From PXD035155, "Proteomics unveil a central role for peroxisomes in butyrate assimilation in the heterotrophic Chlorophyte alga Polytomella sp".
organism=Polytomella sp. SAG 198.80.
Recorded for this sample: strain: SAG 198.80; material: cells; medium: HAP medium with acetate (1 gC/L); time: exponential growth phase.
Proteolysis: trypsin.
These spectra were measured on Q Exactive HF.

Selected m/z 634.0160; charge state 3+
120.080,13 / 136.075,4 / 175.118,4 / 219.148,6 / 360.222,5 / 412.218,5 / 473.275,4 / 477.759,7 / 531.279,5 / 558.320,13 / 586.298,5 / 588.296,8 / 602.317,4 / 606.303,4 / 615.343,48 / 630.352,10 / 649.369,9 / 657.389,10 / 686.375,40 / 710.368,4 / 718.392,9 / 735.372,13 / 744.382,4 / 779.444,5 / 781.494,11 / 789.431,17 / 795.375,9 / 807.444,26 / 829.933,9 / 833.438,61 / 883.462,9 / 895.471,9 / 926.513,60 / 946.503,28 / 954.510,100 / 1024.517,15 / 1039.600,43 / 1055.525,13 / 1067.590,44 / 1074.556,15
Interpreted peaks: 360.222: y4 | 558.320: y6 | 615.343: y7 | 686.375: y8 | 833.438: y9 | 649.369: b6 | 807.444: b8 | 954.510: b9 | 477.759: b9++ | 1067.590: b10 | 789.431: b8-H2O | 779.444: a8 | 926.513: a9 | 1039.600: a10 | 412.218: internal PTGVG | 120.080: imm(F)
Putative peptide: APNRPIASFIFAGPTGVGK [0.90]
PTMs: none
Chemical formula: C88H138N24O23
Calculated mass: 1899.0367 Da
Cleavages seen: 8 of 18
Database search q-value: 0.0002
Protein match: Clp R domain-containing protein (PPAR00522_LOCUS14104, A0A7S0V3A7)
Neutral mass: 1899.026 Da
Residues the ladder does not order: A1-I6, A7-S8, P14-T15, G16-K19